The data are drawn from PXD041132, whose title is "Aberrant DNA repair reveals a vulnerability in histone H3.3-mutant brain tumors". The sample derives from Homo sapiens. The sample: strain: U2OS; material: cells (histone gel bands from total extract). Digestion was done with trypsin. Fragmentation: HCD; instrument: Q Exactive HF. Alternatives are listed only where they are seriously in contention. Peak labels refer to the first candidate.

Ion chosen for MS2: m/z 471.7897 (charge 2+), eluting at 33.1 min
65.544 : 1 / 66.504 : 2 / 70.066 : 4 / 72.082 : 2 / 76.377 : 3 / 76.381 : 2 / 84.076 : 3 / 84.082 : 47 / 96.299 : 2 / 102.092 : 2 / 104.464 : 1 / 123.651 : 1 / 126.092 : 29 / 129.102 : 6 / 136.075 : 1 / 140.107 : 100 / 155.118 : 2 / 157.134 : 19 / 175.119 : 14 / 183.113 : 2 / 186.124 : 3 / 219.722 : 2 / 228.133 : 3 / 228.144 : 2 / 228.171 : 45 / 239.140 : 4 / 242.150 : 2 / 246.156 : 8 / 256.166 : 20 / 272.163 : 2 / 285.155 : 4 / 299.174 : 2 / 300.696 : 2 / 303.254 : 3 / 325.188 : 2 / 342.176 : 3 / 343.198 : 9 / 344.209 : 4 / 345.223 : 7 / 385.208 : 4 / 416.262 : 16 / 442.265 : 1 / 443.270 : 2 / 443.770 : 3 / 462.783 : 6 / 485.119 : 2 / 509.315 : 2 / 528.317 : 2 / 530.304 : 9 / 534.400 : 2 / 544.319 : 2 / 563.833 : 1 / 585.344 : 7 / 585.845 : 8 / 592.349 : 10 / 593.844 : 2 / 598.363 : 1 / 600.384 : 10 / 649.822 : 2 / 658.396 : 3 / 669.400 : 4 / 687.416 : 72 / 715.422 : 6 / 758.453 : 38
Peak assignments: y(6) at 687.416; a(2) at 228.171; y(7) at 758.453; b(2) at 256.166; a(1) at 157.134; y(4) at 416.262; y(1) at 175.119; y(5) at 600.384; b(3) at 343.198; y(2) at 246.156; y(3) at 345.223; prec-H2O++ at 462.783; b(2)-NH3 at 239.140; y(6)++ at 344.209; y(6)-H2O at 669.400; AVA internal at 242.150; b(3)-H2O at 325.188; SK[Propionyl] internal at 272.163; y(5)++ at 300.696; y(2)-H2O at 228.144; immonium V at 72.082; SK[Propionyl]AV internal at 442.265; b(5) at 598.363
Possible sequences:
* K[Propionyl]ASK[Propionyl]AVAR: 90%
Modified residues: propionylation on K1 and propionylation on K4 | Chemical formula: C41H75N13O12 | Precursor mass error: -1.0 ppm | Matched intensity: 50% | Bonds covered: 7 of 7 | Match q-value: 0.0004 | Protein: Eukaryotic translation initiation factor 3 subunit G (EIF3G, O75821) | Protein positions: 91-98 | Protein's organism: Homo sapiens | Order taken from the database: none